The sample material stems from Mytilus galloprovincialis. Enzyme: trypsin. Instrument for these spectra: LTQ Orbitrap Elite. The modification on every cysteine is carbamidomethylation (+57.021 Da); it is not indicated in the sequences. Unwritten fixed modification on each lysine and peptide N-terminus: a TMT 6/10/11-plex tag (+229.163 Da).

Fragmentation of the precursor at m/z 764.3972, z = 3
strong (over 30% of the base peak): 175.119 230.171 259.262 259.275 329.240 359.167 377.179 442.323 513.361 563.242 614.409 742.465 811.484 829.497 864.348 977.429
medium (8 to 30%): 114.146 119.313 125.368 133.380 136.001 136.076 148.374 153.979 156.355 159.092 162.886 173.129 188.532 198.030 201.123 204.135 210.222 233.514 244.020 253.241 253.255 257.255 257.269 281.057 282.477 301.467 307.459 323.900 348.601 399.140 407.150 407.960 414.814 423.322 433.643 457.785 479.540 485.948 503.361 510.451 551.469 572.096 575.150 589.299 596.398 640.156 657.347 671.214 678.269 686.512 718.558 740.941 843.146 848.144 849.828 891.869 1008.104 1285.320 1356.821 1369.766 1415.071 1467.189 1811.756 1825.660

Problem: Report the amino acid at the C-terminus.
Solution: Arginine, symbol R.

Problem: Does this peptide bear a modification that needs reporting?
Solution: The answer is no.

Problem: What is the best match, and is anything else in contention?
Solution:
#1 VLATQSIDGTVLWDADSDR (prob. 99%)

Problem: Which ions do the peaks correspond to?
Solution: y1 (175.119) | y3 (377.179) | y5 (563.242) | y6 (678.269) | y7 (864.348) | y8 (977.429) | b1 (329.240) | b2 (442.323) | b3 (513.361) | b4 (614.409) | b5 (742.465) | b6 (829.497) | y3-H2O (359.167) | b4-H2O (596.398) | b6-H2O (811.484) | int SI-CO (173.129) | int SI (201.123) | imm(W) (159.092) | whole tag (230.171)

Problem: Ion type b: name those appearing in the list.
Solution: b1, b2, b3, b4, b5 and b6.

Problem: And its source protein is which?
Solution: VWFD domain-containing protein (MGAL_10B075027, A0A8B6DL53), residues 352 to 370.